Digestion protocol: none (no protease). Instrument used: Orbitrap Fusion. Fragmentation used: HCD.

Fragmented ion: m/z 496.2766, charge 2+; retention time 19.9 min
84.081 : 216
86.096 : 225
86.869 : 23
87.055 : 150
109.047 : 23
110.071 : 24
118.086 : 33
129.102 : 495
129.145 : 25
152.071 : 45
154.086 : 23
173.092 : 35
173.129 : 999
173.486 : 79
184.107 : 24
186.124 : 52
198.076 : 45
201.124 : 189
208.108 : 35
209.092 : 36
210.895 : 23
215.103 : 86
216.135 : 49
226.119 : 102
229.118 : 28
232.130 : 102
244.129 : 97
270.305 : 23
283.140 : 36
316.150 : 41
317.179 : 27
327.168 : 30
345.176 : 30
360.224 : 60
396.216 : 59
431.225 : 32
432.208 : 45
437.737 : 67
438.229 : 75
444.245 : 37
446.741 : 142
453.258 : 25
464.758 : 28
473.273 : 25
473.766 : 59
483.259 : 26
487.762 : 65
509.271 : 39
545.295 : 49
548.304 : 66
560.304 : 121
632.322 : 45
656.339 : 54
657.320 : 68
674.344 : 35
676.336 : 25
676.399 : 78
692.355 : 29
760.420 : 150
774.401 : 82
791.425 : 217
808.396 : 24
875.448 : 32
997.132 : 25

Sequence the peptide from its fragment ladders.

Precursor neutral mass is 990.539 Da (m/z 496.2766, charge state 2+).

We read the y series from the C-terminus, starting from water plus a proton (19.018):
y1 118.086: +99.068 = V
y2 232.130: +114.044 = N
y3 360.224: +128.094 = K
y5 548.304: +188.080 = a gap that could be G + M, or S + T
y6 676.399: +128.095 = K
y7 791.425: +115.026 = D
From the last y ion to the whole peptide (MH+): 200.12 = a gap that could be L/I + S, or T + V

b ions read from the N-terminal end; the starting point is a proton (1.007):
b2 201.124: +200.117 = a gap that could be L/I + S, or T + V
b3 316.150: +115.026 = D
b4 444.245: +128.095 = K
b5 545.295: +101.050 = T
b6 632.322: +87.027 = S
b7 760.420: +128.098 = K
What is left from the last b ion to MH+ less water: 213.12 = a gap that could be G + R, or N + V

Result: <gap 200.117>DKTSKNV, incomplete where a mass is shown.

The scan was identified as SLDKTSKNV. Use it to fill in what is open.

200.117 = SL (calculated 200.116)
Whole peptide: calculated 990.535 Da, measured 990.539.

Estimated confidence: very strong
What each peak is: y1 (118.09), y2 (232.13), y3 (360.22), y5 (548.30), y6 (676.40), y7 (791.43), y7++ (396.22), b2 (201.12), b3 (316.15), b4 (444.25), b5 (545.30), b6 (632.32), b7 (760.42), b8++ (437.74), y2-NH3 (215.10), y7-NH3 (774.40), a2 (173.13), prec-NH3++ (487.76), int. SK (216.14), int. LD (229.12), int. DK (244.13), int. KTS (317.18), int. DKT-H2O (327.17), int. DKT (345.18), int. TSKN (431.23), int. DKTS (432.21), Imm-K-NH3 (84.08), Imm-L/I (86.10), Imm-N (87.06)